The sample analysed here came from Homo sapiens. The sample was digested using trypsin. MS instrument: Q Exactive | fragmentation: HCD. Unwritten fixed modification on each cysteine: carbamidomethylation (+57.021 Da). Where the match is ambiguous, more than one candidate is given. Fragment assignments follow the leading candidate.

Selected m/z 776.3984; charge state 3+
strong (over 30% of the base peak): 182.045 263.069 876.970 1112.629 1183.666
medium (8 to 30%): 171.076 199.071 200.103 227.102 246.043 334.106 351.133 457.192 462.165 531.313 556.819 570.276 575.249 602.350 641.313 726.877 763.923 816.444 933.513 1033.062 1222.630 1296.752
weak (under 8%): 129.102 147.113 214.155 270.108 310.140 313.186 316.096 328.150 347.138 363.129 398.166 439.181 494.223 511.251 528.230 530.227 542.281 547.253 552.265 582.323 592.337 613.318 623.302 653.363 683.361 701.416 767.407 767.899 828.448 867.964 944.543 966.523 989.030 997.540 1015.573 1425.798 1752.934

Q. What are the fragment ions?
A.
147.113  y(1) +K
531.313  y(5)
602.350  y(6) +A
701.416  y(7) +V
816.444  y(8) +D
944.543  y(9) +K
1015.573  y(10) +A
1112.629  y(11) +P
556.819  y(11)^2
1183.666  y(12) +A
592.337  y(12)^2
1296.752  y(13) +I
1425.798  y(14) +E
763.923  y(15)^2 +T
828.448  y(16)^2 +E
1752.934  y(17) +P
876.970  y(17)^2
933.513  y(18)^2 +L
997.540  y(19)^2 +Q
1033.062  y(20)^2 +A
263.069  b(2) +DM(ox)
334.106  b(3) +A
462.165  b(4) +Q
575.249  b(5) +L
129.102  y(1)-H2O
867.964  y(17)-H2O^2
989.030  y(19)-NH3^2
199.071  b(2)-CH4SO
270.108  b(3)-CH4SO
316.096  b(3)-H2O
398.166  b(4)-CH4SO
511.251  b(5)-CH4SO
547.253  a(5)
200.103  int. AQ
227.102  int. PE
310.140  int. PET-H2O
313.186  int. AQL
328.150  int. PET
347.138  int. M(ox)AQ
457.192  int. PETE
570.276  int. PETEI
582.323  int. PAKDVA
641.313  int. PETEIA

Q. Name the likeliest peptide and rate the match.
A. DM(ox)AQLPETEIAPAKDVAPSTVK
Estimated probability: 0.99

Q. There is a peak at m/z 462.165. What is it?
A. The peak at m/z 462.165 is assigned to b(4), which represents the first 4 residues (DMAQ), charge 1+.